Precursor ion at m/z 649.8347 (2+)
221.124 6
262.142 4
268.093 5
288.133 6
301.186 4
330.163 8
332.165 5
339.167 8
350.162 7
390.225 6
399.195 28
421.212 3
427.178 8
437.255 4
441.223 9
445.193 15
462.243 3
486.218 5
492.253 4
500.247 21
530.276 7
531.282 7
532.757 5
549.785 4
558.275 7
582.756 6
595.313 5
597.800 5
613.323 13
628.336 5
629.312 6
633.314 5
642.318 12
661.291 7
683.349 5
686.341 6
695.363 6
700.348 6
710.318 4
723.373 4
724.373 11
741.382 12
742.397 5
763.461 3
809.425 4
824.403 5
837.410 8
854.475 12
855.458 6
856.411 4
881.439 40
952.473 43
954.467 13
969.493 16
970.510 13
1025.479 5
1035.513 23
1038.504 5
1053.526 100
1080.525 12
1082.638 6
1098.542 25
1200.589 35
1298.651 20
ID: SLEDLQLTHN(+0.98)K (95%)
Chemical formula: C55H91N15O21
Precursor error: +2.7 ppm
Bond coverage: 8 of 10
Protein match: Lumican (LUM, P51884)
Location: 138-148
Neutral mass: 1297.655 Da
Fragment matches: y_8-NH3 at 952.473; y_3 at 399.195; y_9 at 1098.542; y_4 at 500.247; precursor at 1298.651; y_8 at 969.493; b_4 at 445.193; y_5 at 613.323; y_7 at 854.475; y_9-H2O at 1080.525; y_6 at 741.382; y_6-NH3 at 724.373; b_3 at 330.163; b_4-H2O at 427.178; b_5 at 558.275; b_6 at 686.341; y_10-NH3++ at 597.800; y_5-H2O at 595.313; int EDLQ at 486.218; y_9++ at 549.785; y_2 at 262.142; y_6-H2O at 723.373

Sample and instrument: The sample originates from Homo sapiens. Digestion of the proteins employed trypsin. Acquired on timsTOF Pro. Note that fragments of known charge are reported as if singly charged.